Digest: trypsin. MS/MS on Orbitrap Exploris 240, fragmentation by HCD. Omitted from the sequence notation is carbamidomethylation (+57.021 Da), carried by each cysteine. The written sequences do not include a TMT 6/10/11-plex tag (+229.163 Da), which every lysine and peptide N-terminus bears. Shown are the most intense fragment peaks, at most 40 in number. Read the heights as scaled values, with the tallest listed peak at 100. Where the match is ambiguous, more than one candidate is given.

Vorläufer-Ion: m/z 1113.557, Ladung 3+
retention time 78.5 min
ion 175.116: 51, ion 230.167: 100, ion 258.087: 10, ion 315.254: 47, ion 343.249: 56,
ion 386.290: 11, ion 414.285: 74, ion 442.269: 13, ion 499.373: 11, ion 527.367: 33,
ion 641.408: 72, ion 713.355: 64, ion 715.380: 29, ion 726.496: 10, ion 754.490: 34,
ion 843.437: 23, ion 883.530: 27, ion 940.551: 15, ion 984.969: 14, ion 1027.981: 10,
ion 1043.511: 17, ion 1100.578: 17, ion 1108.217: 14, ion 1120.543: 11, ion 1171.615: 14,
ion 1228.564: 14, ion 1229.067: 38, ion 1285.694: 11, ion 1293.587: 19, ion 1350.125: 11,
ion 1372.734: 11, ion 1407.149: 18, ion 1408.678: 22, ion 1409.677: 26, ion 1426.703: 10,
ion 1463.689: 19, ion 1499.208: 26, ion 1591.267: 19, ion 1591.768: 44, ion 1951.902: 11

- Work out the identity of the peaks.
  175.12 -> y1 +R; 715.38 -> y6; 843.44 -> y7 +Q; 1043.51 -> y9 +AE; 713.36 -> y12++ +PRE; 1027.98 -> y18++; 1228.56 -> y22++; 343.25 -> b1 +I; 414.29 -> b2 +A; 527.37 -> b3 +L; 641.41 -> b4 +N; 754.49 -> b5 +L; 883.53 -> b6 +E; 940.55 -> b7 +G; 1100.58 -> b8 +C; 1171.62 -> b9 +A; 1408.68 -> y12-NH3; 315.25 -> a1; 386.29 -> a2; 499.37 -> a3; 726.50 -> a5; 258.09 -> PC internal; 230.17 -> intact tag; 1229.07 -> y22++ 13C; 1409.68 -> y12-NH3 13C

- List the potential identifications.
  * IALNLEGCALSPTSQEPREAEQPCLVAR | high